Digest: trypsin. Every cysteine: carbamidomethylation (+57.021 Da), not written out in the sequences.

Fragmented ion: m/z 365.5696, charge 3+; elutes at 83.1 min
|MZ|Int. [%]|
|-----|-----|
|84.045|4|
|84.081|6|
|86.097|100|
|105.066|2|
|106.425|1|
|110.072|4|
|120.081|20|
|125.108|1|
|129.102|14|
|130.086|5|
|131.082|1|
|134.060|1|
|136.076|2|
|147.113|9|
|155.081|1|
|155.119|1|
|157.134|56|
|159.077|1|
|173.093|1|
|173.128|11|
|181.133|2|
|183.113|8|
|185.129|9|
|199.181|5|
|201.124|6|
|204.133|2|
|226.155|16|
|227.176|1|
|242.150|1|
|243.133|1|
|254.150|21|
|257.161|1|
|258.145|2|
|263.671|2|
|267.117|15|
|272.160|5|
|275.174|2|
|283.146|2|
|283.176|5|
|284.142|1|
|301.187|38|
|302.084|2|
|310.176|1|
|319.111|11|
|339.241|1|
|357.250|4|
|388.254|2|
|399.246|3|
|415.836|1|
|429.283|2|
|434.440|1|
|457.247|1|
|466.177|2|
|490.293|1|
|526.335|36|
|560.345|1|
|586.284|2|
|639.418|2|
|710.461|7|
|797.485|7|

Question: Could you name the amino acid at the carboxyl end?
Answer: Lysine, written K.

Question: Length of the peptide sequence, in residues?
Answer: A total of 11 residues.

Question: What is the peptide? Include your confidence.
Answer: ALLSAIPKPGK
Confidence: secure, 99%

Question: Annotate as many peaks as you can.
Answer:
imm K-NH3 84.08
imm L/I 86.10
y1-H2O 129.10
y1-NH3 130.09
SA-CO internal 131.08
y1 147.11
PG internal 155.08
a2 157.13
SA internal 159.08
LS-CO internal 173.13
LS-H2O internal 183.11
b2 185.13
LL-CO internal 199.18
LS internal 201.12
y2 204.13
PK internal 226.16
LL internal 227.18
LSA-H2O internal 254.15
y5²⁺ 263.67
LSA internal 272.16
y3-H2O 283.18
y3 301.19
IPK internal 339.24
y8²⁺ 399.25
y4 429.28
y5 526.34
y6 639.42
y7 710.46
y8 797.49

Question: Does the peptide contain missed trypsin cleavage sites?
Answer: None were missed.

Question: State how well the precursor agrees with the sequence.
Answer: Compared with the calculated m/z (365.5693), the error amounts to +0.9 ppm.

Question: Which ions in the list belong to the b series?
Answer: b2.

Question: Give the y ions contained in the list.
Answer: y1, y2, y3, y4, y5, y6, y7 and y8.